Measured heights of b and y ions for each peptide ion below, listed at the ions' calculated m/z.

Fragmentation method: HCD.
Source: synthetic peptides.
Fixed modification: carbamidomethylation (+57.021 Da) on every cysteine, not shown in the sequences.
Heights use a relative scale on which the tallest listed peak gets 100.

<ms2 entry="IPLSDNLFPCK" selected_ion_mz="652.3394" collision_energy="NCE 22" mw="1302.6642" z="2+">
<mz>147.113 211.144 307.143 324.228 404.196 411.260 526.287 547.271 551.265 595.797 640.330 664.349 753.414 778.392 893.419 900.483 980.451 997.535 1093.535 1157.566 1190.587</mz>
<intensity>2.0 8.8 1.9 3.7 26.0 1.5 2.1 2.7 6.0 100.0 2.0 1.3 3.5 3.0 2.8 12.8 11.2 0.3 13.0 1.7 6.0</intensity>
<ann>"y1" "b2" "y2" "b3" "y3" "b4" "b5" "y9(2+)" "y4" "y10(2+)" "b6" "y5" "b7" "y6" "y7" "b8" "y8" "b9" "y9" "b10" "y10"</ann>
</ms2>

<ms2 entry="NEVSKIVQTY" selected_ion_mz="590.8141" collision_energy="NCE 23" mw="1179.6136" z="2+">
<mz>182.081 244.093 283.129 343.161 411.187 430.193 449.753 500.277 510.256 558.288 671.372 751.435 770.441 838.467 898.499 937.535 999.547</mz>
<intensity>60.6 85.5 73.0 39.9 24.4 5.8 6.4 29.5 5.0 4.8 15.0 9.2 43.0 72.0 60.4 100.0 22.0</intensity>
<ann>"y1" "b2" "y2" "b3" "y3" "b4" "b8(2+)" "b9(2+)" "y4" "b5" "b6" "y6" "b7" "y7" "b8" "y8" "b9"</ann>
</ms2>

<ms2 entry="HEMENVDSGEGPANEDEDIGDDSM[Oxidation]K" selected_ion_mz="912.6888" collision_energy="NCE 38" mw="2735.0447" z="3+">
<mz>147.113 267.109 294.148 370.655 381.180 398.149 496.207 527.192 611.234 641.235 668.256 740.303 781.340 855.330 856.329 896.367 942.362 999.384 1025.409 1128.426 1140.436 1185.448 1269.479 1353.538</mz>
<intensity>14.3 100.0 24.2 4.3 28.6 30.5 28.6 48.2 14.3 80.1 68.1 57.5 22.6 42.1 16.1 16.2 10.8 14.7 7.9 17.1 14.8 21.9 4.6 3.4</intensity>
<ann>"y1" "b2" "y2" "b6(2+)" "y3" "b3" "y4" "b4" "y5" "b5" "y6" "b6" "y7" "b7" "b16(2+)" "y8" "b8" "b9" "y9" "b10" "y10" "b11" "y11" "b13"</ann>
</ms2>

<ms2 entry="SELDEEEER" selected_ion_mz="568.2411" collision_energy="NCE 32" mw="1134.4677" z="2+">
<mz>175.119 217.082 304.162 433.204 562.247 691.289 806.316 919.400</mz>
<intensity>18.3 77.8 12.4 14.9 20.6 32.9 80.5 100.0</intensity>
<ann>"y1" "b2" "y2" "y3" "y4" "y5" "y6" "y7"</ann>
</ms2>

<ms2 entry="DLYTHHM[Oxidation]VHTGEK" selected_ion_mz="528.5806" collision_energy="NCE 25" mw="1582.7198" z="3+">
<mz>147.113 229.118 286.145 333.177 384.177 392.182 409.197 434.225 457.695 477.727 493.229 546.256 571.283 575.759 596.780 626.282 654.793 670.352 678.312 719.314 734.854 767.347 817.387 954.446</mz>
<intensity>3.1 14.7 0.8 0.6 0.7 2.6 2.9 2.2 1.7 5.6 2.3 15.0 3.2 1.9 31.1 0.5 0.6 1.0 100.0 11.3 0.8 0.9 2.3 2.9</intensity>
<ann>"y1" "b2" "y5(2+)" "y3" "b6(2+)" "b3" "y7(2+)" "y4" "b7(2+)" "y8(2+)" "b4" "y9(2+)" "y5" "b9(2+)" "y10(2+)" "b10(2+)" "b11(2+)" "y6" "y11(2+)" "b12(2+)" "y12(2+)" "b6" "y7" "y8"</ann>
</ms2>